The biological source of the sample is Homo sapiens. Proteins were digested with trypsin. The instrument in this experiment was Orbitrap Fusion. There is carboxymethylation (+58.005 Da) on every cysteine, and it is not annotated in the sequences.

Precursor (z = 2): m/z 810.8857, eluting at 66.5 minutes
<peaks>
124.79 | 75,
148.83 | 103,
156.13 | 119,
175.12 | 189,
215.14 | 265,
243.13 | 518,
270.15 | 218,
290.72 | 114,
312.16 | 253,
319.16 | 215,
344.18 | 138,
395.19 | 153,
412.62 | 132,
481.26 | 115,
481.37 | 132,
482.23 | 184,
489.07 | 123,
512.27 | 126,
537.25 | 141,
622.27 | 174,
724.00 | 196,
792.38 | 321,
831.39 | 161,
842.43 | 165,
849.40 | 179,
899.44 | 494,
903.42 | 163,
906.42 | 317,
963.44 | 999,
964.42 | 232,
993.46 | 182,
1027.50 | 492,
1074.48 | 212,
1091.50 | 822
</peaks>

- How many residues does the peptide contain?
  Residue count: 16.

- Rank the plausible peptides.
  LETSVQGGGGLAM[Oxidation]NDR
Confidence in the match: 99%
Also possible: none found

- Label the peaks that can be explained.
  m/z 963.44: y10
m/z 1091.50: y11
m/z 243.13: b2
m/z 899.44: y10-CH4SO
m/z 1027.50: y11-CH4SO
m/z 792.38: y7
m/z 906.42: y9
m/z 215.14: a2
m/z 1074.48: y11-NH3
m/z 175.12: y1
m/z 482.23: y10++
m/z 849.40: y8
m/z 622.27: y5
m/z 831.39: y8-H2O
m/z 537.25: y11-H2O++
m/z 344.18: b3
m/z 512.27: b5-H2O

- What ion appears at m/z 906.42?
  At m/z 906.42: y9, corresponding to the last 9 residues (GGGLAMNDR), charge 1+.

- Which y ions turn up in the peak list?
  y1, y5, y7, y8, y9, y10 and y11.

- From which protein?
  Inner nuclear membrane protein Man1 (LEMD3, Q9Y2U8), residues 306 to 321.

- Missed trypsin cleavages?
  Missed sites: 0.